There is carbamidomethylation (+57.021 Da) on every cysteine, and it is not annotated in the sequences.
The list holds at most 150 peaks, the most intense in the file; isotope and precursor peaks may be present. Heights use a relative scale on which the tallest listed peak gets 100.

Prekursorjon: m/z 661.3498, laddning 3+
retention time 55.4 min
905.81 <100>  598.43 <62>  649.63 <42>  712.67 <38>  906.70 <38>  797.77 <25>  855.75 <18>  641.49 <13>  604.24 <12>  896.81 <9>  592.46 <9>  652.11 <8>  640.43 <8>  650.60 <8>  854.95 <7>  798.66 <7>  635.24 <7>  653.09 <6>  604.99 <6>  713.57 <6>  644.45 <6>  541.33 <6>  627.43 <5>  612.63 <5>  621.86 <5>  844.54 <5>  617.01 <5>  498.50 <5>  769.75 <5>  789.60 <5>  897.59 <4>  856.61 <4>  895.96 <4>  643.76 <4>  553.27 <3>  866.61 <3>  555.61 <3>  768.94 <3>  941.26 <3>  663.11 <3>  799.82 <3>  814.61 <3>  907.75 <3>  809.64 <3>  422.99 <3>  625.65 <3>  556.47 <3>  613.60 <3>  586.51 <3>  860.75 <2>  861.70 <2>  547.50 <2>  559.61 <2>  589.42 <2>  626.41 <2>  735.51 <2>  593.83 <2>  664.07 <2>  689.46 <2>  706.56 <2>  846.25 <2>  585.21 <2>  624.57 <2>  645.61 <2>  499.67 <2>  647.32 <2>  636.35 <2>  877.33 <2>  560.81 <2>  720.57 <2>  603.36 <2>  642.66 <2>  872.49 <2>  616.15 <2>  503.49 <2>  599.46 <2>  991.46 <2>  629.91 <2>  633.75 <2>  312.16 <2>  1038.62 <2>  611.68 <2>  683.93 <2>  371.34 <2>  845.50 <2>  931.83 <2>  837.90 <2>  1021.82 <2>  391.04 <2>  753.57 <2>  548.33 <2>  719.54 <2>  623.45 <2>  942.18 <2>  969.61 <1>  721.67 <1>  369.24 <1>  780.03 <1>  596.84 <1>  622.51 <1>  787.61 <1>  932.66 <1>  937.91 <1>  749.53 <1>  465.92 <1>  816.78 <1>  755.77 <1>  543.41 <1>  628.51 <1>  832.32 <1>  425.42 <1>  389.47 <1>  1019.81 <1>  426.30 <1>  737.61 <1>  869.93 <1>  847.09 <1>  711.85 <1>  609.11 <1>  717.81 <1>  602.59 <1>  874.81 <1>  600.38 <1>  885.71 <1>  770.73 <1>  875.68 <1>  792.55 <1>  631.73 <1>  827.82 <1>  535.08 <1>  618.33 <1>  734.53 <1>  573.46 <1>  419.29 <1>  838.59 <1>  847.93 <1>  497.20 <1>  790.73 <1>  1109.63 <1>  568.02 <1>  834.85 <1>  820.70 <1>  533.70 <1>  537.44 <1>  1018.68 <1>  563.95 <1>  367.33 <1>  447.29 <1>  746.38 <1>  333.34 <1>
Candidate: TATN(+0.98)GLVTLDNTNLQIHR
Confidence: probable
Chemical formula: C83H140N26O30
Monoisotopic mass: 1981.0229 Da
Precursor mass error: +2.4 ppm
Matched intensity: 39%
Backbone bonds with an ion: 6 of 17
Protein's organism: Mus musculus
Neutral mass: 1981.028 Da
Peak identities:
553.27  y4
712.67  y12^2+
768.94  y13^2+
797.77  y14^2+
854.95  y15^2+
905.81  y16^2+
604.24  y16^3+
541.33  b6-H2O
640.43  b7-H2O
641.49  b7-NH3
649.63  b13-H2O^2+
896.81  y16-H2O^2+ or y16-NH3^2+
642.66  b7-NH3 M+1

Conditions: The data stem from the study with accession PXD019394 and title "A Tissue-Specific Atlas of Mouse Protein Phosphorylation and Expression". The biological material was derived from Mus musculus. The sample: run type: fraction series; material: brain; extract: whole proteome, in-gel tryptic digest; fraction: 1. The peptides result from digestion with trypsin. Instrument = LTQ Orbitrap; fragmentation = CID. Fragment masses are of low resolution, good to about 0.5 m/z.